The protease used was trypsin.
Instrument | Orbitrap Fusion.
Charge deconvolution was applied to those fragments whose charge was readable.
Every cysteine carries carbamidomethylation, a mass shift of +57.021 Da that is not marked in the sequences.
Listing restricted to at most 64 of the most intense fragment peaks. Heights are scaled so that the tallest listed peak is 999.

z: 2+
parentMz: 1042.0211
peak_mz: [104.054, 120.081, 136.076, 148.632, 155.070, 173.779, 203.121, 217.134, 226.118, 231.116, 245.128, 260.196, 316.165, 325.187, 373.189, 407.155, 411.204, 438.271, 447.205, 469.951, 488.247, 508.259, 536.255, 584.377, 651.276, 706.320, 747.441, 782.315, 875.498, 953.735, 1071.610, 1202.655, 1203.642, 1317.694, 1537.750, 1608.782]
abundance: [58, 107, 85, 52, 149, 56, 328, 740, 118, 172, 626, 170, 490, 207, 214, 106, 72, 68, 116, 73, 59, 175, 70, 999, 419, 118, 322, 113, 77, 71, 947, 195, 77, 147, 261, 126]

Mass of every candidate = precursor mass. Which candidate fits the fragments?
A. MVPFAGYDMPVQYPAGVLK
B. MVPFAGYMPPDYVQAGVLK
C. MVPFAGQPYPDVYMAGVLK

A, sequence MVPFAGYDMPVQYPAGVLK. Matching the b and y ions to the spectrum gives 10 for A, 5 for B and 4 for C.

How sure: firm, 99%
Fragment ions:
m/z 104.05: M immonium
m/z 120.08: F immonium
m/z 136.08: Y immonium
m/z 203.12: a2
m/z 217.13: int. PF-CO
m/z 226.12: int. PAG
m/z 231.12: b2
m/z 245.13: int. PF
m/z 260.20: y2
m/z 316.17: int. PFA
m/z 325.19: int. PVQ
m/z 373.19: int. PFAG
m/z 407.16: int. AGYD
m/z 438.27: int. PAGVL
m/z 488.25: int. PVQY
m/z 584.38: y6
m/z 651.28: int. PFAGYD
m/z 747.44: y7
m/z 875.50: y8
m/z 1071.61: y10
m/z 1202.66: y11
m/z 1317.69: y12
m/z 1537.75: y14
m/z 1608.78: y15